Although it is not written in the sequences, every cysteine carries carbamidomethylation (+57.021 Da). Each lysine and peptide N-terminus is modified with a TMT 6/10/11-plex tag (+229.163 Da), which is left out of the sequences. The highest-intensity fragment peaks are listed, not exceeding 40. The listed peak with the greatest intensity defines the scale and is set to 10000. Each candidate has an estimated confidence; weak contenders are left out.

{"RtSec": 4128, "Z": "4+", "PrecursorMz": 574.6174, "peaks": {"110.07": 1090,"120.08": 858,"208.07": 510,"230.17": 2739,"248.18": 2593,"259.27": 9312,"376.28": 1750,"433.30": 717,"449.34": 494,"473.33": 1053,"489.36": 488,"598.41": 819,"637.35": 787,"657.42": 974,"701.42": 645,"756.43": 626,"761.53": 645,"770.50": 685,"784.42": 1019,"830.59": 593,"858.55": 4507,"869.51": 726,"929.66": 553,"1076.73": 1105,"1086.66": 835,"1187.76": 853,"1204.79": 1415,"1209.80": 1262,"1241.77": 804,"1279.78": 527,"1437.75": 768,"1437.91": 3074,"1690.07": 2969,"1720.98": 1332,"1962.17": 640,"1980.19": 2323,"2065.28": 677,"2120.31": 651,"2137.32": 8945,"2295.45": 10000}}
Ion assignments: y1 (376.28), y2 (489.36), y6 (1209.80), y8 (1437.91), b4 (858.55), b6 (1086.66), precursor (2295.45), cleaved tag (230.17)
Assignment: VKGN(+0.98)LDKYSLLK [weak, 60%]

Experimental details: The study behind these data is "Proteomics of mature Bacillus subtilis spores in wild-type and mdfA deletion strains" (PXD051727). Biological source: Bacillus subtilis PY79. The sample: strain: PY79; material: mature spores; extract: high pH reversed-phase peptide fraction; fraction: 7. The proteins had been digested by trypsin. Instrument of acquisition: Orbitrap Fusion.